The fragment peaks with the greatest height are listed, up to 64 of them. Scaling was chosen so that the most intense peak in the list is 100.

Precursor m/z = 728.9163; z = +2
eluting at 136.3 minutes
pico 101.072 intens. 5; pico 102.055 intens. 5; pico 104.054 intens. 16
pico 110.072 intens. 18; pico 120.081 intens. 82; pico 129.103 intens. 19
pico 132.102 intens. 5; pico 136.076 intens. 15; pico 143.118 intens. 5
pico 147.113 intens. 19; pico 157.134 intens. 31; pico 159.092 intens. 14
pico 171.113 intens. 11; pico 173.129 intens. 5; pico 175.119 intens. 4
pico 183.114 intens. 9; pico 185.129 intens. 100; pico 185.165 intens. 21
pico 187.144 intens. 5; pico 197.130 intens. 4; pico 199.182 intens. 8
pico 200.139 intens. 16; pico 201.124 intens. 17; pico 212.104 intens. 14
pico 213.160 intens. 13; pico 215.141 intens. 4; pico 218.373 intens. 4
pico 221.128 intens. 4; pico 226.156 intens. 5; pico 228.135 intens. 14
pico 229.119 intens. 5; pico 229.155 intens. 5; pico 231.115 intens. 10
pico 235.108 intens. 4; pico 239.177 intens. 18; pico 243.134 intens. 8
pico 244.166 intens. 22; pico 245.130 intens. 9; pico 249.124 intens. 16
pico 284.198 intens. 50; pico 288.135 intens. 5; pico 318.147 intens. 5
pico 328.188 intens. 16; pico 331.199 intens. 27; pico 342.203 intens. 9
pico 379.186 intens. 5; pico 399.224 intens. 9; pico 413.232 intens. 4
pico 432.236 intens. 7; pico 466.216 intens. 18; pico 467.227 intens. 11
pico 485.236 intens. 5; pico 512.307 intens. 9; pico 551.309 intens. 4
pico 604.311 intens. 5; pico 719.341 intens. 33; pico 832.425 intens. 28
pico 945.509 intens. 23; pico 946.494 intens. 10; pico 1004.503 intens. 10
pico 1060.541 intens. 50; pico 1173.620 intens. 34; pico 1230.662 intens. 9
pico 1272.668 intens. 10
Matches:
- LAVLDLIDC(cam)ISPK - 0.99
Modifications: carbamidomethylation on C9
Molecular formula: C65H113N15O20S
Share of listed intensity explained: 59%
Cleavages seen: 10 of 12
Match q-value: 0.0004
Measured neutral mass: 1455.818 Da
Fragment ions:
pico 101.072 intens. 5 "?"; pico 102.055 intens. 5 "?"; pico 104.054 intens. 16 "?"
pico 110.072 intens. 18 "?"; pico 120.081 intens. 82 "?"; pico 129.103 intens. 19 "y1-H2O"
pico 132.102 intens. 5 "?"; pico 136.076 intens. 15 "?"; pico 143.118 intens. 5 "int. AV-CO"
pico 147.113 intens. 19 "y1"; pico 157.134 intens. 31 "a2"; pico 159.092 intens. 14 "?"
pico 171.113 intens. 11 "int. AV"; pico 173.129 intens. 5 "int. IS-CO"; pico 175.119 intens. 4 "?"
pico 183.114 intens. 9 "int. IS-H2O"; pico 185.129 intens. 100 "b2"; pico 185.165 intens. 21 "int. VL-CO"
pico 187.144 intens. 5 "?"; pico 197.130 intens. 4 "?"; pico 199.182 intens. 8 "?"
pico 200.139 intens. 16 "?"; pico 201.124 intens. 17 "int. IS"; pico 212.104 intens. 14 "?"
pico 213.160 intens. 13 "int. VL"; pico 215.141 intens. 4 "?"; pico 218.373 intens. 4 "?"
pico 221.128 intens. 4 "?"; pico 226.156 intens. 5 "y2-H2O"; pico 228.135 intens. 14 "?"
pico 229.119 intens. 5 "int. LD"; pico 229.155 intens. 5 "?"; pico 231.115 intens. 10 "?"
pico 235.108 intens. 4 "?"; pico 239.177 intens. 18 "?"; pico 243.134 intens. 8 "?"
pico 244.166 intens. 22 "y2"; pico 245.130 intens. 9 "?"; pico 249.124 intens. 16 "?"
pico 284.198 intens. 50 "b3"; pico 288.135 intens. 5 "?"; pico 318.147 intens. 5 "?"
pico 328.188 intens. 16 "int. VLD"; pico 331.199 intens. 27 "y3"; pico 342.203 intens. 9 "int. LDL"
pico 379.186 intens. 5 "?"; pico 399.224 intens. 9 "int. AVLD"; pico 413.232 intens. 4 "?"
pico 432.236 intens. 7 "?"; pico 466.216 intens. 18 "?"; pico 467.227 intens. 11 "?"
pico 485.236 intens. 5 "?"; pico 512.307 intens. 9 "b5"; pico 551.309 intens. 4 "?"
pico 604.311 intens. 5 "y5"; pico 719.341 intens. 33 "y6"; pico 832.425 intens. 28 "y7"
pico 945.509 intens. 23 "y8"; pico 946.494 intens. 10 "?"; pico 1004.503 intens. 10 "?"
pico 1060.541 intens. 50 "y9"; pico 1173.620 intens. 34 "y10"; pico 1230.662 intens. 9 "?"
pico 1272.668 intens. 10 "?"

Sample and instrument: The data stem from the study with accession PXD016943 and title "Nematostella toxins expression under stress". The sample was sourced from Nematostella vectensis. Sample details: material: whole polyps (3 females pooled); strain: North Carolina population; treatment: control (20 °C, normal conditions). Enzymatic digestion was performed using trypsin. Instrument: Q Exactive (fragmentation by HCD).